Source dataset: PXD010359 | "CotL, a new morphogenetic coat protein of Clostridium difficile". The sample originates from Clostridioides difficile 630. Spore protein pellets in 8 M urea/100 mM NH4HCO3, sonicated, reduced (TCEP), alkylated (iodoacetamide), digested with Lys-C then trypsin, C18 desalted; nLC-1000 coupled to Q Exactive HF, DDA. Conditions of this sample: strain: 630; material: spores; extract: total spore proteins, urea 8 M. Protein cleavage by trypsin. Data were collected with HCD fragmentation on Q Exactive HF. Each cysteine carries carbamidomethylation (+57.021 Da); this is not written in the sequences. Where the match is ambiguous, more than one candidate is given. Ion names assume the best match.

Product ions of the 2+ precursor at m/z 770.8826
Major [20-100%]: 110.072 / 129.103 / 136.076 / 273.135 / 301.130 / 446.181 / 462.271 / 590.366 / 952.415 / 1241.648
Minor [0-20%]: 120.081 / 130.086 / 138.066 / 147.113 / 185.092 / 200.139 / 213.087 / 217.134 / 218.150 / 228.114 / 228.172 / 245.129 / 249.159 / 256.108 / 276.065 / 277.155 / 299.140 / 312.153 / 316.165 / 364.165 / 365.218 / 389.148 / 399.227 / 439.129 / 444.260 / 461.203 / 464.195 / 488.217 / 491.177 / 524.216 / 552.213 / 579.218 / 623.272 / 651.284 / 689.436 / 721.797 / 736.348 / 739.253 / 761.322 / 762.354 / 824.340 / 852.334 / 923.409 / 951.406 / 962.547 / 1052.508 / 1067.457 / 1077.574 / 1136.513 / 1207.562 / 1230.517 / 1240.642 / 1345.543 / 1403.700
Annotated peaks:
H immonium	110.072
F immonium	120.081
y1-H2O	129.103
y1-NH3	130.086
Y immonium	136.076
y1	147.113
y2-H2O	200.139
int. PF-CO	217.134
y2	218.150
int. VK	228.172
int. PF	245.129
a2	273.135
int. DC	276.065
b2	301.130
int. PFA	316.165
y3	365.218
int. DCI	389.148
int. YDC	439.129
y4-H2O	444.260
b3-H2O	446.181
y4	462.271
b3	464.195
int. DCIV	488.217
int. YDCI	552.213
b4	579.218
y5	590.366
y6	689.436
b5	739.253
a6	824.340
b6	852.334
a7	923.409
b7	951.406
y8	962.547
y9	1077.574
y10	1240.642
y10 isotope	1241.648
y11	1403.700
Plausible peptides:
* HYYDCIVKPFAK, 99%
PTMs: only the fixed ones; Chemical formula: C73H105N17O18S; Intensity explained: 76%; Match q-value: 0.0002; Source protein: Anaerobic nitric oxide reductase flavorubredoxin (FlRd) (FlavoRb) (norV, Q18B19); Taxon: Clostridioides difficile; Observed mass: 1539.751 Da; Residues the ladder does not order: none
Probable co-eluting peptide: VPDYDSELCVGCK (2+, m/z 771.33): y3 364.165, y6 736.348, y9 1067.457, y10 1230.517, y11 1345.543